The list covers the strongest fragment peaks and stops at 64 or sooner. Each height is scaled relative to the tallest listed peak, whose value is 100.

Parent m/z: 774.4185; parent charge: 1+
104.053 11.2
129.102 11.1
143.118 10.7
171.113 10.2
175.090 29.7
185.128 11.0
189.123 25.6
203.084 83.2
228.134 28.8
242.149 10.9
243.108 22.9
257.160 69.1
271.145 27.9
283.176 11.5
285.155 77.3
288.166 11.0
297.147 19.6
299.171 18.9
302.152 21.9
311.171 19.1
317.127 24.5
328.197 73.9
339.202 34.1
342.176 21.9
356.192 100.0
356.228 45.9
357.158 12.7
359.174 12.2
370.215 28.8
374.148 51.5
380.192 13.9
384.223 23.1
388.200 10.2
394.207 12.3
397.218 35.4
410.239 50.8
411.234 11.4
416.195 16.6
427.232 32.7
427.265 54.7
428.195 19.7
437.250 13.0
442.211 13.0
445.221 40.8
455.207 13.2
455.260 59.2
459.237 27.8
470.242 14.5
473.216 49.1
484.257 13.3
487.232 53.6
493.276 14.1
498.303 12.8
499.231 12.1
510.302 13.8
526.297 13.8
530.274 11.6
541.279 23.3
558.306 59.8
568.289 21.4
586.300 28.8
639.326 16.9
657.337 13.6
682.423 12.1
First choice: MAVGGGLAV
Probability correct: 0.99
PTMs: none; Intensity explained: 26%; Backbone bonds with an ion: 7 of 8; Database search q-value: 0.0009; Protein match: Interferon alpha-inducible protein 6 (IFI6, P09912); Location: 45-53; Precursor neutral mass: 773.411 Da
Marked peaks: {"189.123": "y2+", "203.084": "b2+", "302.152": "b3+", "359.174": "b4+", "416.195": "b5+", "473.216": "b6+", "586.300": "b7+", "657.337": "b8+", "171.113": "y2-H2O+", "455.207": "b6-H2O+", "568.289": "b7-H2O+", "639.326": "b8-H2O+", "175.090": "a2+", "388.200": "a5+", "445.221": "a6+", "558.306": "a7+", "104.053": "immonium M"}

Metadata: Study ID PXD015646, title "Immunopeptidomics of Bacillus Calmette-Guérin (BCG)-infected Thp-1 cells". Sample details: organism: Homo sapiens infected with Mycobacterium bovis BCG; strain: THP-1; material: macrophage-like cells (PMA-differentiated); treatment: infection with BCG-GFP; extract: HLA class I-bound peptides (W6/32 immunoprecipitation); fraction: pooled even HPLC fractions. The peptides went into the measurement without being digested by a protease. Tandem mass spectra were obtained on Orbitrap Fusion Lumos.